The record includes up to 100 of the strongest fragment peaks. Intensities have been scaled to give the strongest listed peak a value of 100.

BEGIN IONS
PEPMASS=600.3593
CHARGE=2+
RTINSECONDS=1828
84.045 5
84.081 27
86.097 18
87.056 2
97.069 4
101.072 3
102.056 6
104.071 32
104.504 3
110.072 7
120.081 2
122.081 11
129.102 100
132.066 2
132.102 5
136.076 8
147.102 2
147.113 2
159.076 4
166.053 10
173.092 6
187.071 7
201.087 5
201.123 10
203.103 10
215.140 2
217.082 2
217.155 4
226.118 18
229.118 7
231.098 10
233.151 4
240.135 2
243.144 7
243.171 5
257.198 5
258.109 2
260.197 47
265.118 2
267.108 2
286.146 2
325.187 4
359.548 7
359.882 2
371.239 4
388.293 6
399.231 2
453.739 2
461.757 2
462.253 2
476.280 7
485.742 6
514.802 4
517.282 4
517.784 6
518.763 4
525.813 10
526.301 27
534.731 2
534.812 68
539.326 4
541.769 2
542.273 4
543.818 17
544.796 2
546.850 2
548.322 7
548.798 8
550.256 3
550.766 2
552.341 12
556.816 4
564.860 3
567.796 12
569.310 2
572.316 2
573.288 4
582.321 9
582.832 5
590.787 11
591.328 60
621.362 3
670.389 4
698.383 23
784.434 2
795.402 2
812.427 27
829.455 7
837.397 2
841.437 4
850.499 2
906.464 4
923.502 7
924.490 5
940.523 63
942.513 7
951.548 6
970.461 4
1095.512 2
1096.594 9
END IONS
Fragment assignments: 132.102 [y1], 260.197 [y2], 388.293 [y3], 543.818 [y9++], 698.383 [b6], 812.427 [b7], 940.523 [b8], 534.812 [b9++], 243.171 [y2-NH3], 795.402 [b7-NH3], 923.502 [b8-NH3], 461.757 [b8-H2O++], 462.253 [b8-NH3++], 525.813 [b9-H2O++], 526.301 [b9-NH3++], 670.389 [a6], 784.434 [a7], 371.239 [internal NKK], 84.045 [immonium E-H2O], 84.081 [immonium K-NH3], 86.097 [immonium L/I], 87.056 [immonium N], 102.056 [immonium E]
Likeliest peptide: LGLERENKKL - 0.80; REIAEVNKKL - 0.10
Another sequence also explains some of the peaks.
Measured neutral mass: 1198.704 Da

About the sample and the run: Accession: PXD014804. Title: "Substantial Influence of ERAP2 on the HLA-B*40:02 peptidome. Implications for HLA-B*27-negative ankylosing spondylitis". The sample was prepared from Homo sapiens. The sample: strain: HMy2.C1R transfected with HLA-B*40:02; material: B lymphoblastoid cells; extract: HLA class I-bound peptides (W6/32 immunoaffinity, acid elution). Sample preparation did not include digestion with a protease. Spectra were acquired by HCD fragmentation; the instrument was Q Exactive.